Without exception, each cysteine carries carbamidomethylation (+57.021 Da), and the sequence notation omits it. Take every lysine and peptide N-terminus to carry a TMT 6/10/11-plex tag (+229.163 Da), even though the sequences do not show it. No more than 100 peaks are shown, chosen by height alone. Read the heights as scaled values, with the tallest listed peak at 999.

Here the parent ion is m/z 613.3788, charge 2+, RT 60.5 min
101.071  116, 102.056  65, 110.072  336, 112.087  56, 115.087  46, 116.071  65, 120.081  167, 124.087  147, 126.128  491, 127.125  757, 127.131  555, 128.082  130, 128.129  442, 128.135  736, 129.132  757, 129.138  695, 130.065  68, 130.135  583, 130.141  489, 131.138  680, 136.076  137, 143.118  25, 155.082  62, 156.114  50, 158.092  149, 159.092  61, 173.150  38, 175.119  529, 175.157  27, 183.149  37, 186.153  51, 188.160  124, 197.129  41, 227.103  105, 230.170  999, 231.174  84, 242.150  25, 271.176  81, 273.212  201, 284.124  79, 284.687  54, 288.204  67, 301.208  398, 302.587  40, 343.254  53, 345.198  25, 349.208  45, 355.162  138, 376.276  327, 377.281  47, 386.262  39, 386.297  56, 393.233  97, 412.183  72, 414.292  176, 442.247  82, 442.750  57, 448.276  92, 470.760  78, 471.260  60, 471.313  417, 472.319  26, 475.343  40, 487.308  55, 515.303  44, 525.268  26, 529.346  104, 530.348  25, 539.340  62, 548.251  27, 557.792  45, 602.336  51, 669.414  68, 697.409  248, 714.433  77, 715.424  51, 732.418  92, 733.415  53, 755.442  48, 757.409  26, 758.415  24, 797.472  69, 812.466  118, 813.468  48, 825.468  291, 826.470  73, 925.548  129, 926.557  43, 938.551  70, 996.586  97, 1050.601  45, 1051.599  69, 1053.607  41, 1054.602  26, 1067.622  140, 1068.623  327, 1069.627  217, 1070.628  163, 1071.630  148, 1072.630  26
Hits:
  ALGPEQLLR	very strong, 99%
Theoretical neutral mass: 1224.7393 Da
Mass error: +3.0 ppm
Cleavages seen: 7 of 8
From protein: Guanine nucleotide-binding protein-like 1 (Gnl1, P36916)
Position in protein: 284-292
Protein's organism: Mus musculus
Marked peaks:
175.119	y1
288.204	y2
529.346	y4
755.442	y6
812.466	y7
925.548	y8
301.208	b1
414.292	b2
471.313	b3
697.409	b5
825.468	b6
938.551	b7
158.092	y1-NH3
271.176	y2-NH3
273.212	a1
386.297	a2
669.414	a5
797.472	a6
284.124	int(GPE)
355.162	int(PEQ)
412.183	int(GPEQ)
101.071	Q immonium
102.056	E immonium
112.087	R-NH3 immonium
230.170	tag ion
126.128	tag reporter
127.125	tag reporter
127.131	tag reporter
128.129	tag reporter
128.135	tag reporter
129.132	tag reporter
129.138	tag reporter
130.135	tag reporter
130.141	tag reporter
131.138	tag reporter
231.174	tag ion 13C
472.319	b3 13C
530.348	y4 13C
813.468	y7 13C
826.470	b6 13C
926.557	y8 13C

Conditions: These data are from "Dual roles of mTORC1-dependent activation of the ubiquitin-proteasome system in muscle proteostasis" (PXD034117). The material is from Mus musculus. Experimental condition: material: skeletal muscle. The proteins had been digested by trypsin. Instrument for these spectra: Q Exactive HF.